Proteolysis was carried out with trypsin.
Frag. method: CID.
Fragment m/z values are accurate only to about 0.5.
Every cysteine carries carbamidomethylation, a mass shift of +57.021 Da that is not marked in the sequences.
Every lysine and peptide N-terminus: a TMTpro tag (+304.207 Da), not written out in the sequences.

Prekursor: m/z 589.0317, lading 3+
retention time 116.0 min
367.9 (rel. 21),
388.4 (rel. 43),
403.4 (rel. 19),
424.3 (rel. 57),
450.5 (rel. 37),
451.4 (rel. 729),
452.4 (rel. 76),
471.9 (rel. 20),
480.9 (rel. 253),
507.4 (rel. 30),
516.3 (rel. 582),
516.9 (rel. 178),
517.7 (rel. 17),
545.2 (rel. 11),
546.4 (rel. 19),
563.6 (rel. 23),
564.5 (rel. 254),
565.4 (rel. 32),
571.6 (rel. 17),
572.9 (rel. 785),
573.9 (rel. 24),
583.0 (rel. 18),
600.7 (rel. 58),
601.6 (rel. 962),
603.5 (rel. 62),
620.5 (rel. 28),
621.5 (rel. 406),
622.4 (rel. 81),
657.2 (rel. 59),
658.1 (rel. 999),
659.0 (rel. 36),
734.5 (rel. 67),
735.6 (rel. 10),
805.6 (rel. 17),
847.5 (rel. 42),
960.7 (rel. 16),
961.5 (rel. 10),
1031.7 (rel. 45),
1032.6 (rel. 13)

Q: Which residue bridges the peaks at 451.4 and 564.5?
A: Measured gap 113.1 versus residue mass 113.1: a match to leucine or isoleucine (L/I).

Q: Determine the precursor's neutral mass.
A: 1764.073 Da. Working: subtract the proton mass 1.00728 from the m/z, then multiply by 3.

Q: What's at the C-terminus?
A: Residue: lysine (K).

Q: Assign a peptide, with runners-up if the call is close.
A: AEDNLLALGLK, probability 99%

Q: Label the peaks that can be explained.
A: 424.3 is b5++, 451.4 is y1+, 452.4 is y1+ 13C, 480.9 is b6++, 516.3 is b7++ or y7++, 564.5 is y2+, 565.4 is y2+ 13C, 572.9 is b8++, 601.6 is b9++, 620.5 is b3+, 621.5 is y3+, 622.4 is y3+ 13C, 658.1 is b10++, 805.6 is y5+, 847.5 is b5+

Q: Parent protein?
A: GON-4-like protein (GON4L, Q3T8J9), residues 829 to 839; it is shared, with other genes numbering 1.

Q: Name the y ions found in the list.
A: y1, y2, y3 and y5.

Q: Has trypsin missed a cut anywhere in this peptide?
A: No, none.